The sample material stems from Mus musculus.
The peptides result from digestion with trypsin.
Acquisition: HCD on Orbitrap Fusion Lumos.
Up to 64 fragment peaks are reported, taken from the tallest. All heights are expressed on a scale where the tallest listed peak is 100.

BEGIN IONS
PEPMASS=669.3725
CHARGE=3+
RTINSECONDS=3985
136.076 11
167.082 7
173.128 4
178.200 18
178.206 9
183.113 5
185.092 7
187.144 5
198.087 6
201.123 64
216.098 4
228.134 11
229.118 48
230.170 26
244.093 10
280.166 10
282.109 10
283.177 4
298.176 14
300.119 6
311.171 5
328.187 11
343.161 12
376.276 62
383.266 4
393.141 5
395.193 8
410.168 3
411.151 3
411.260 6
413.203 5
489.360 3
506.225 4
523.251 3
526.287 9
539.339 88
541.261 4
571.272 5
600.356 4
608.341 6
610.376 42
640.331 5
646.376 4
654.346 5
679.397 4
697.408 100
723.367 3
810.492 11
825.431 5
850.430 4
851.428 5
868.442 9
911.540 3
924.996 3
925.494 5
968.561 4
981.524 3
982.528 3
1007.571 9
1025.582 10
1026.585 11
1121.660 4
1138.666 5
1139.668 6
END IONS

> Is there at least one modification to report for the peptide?
Yes, the peptide has a TMT 6/10/11-plex tag on K17.

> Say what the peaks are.
| m/z | ion |
|---|---|
| 136.08 | immonium Y |
| 167.08 | int PS-H2O |
| 185.09 | int PS |
| 198.09 | int GGT-H2O |
| 201.12 | a2 |
| 216.10 | int GGT |
| 228.13 | int VQ |
| 229.12 | b2 |
| 230.17 | cleaved tag |
| 244.09 | int QD |
| 280.17 | int PSL-H2O |
| 282.11 | int DPS-H2O |
| 298.18 | int PSL |
| 300.12 | int DPS |
| 328.19 | b3 |
| 343.16 | int VQD |
| 376.28 | y1 |
| 411.26 | int PSLL |
| 413.20 | int DPSL |
| 539.34 | y2 |
| 571.27 | b5 |
| 610.38 | y3 |
| 679.40 | y4-H2O |
| 697.41 | y4 |
| 810.49 | y5 |
| 850.43 | b8-H2O |
| 868.44 | b8 |
| 911.54 | y6 |
| 968.56 | y7 |
| 981.52 | b9 |
| 982.53 | b9 isotope |
| 1007.57 | y8-H2O |
| 1025.58 | y8 |
| 1026.59 | y8 isotope |
| 1138.67 | y9 |
| 1139.67 | y9 isotope |

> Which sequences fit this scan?
DLVQDPSLLGGTISAYK[TMT6plex]
ID confidence: secure, 99%
Other possibilities: none in contention

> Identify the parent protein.
Gephyrin (Gphn, Q8BUV3), residues 41 to 57.

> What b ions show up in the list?
b2, b3, b5, b8 and b9.

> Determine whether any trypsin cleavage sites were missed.
Zero missed sites.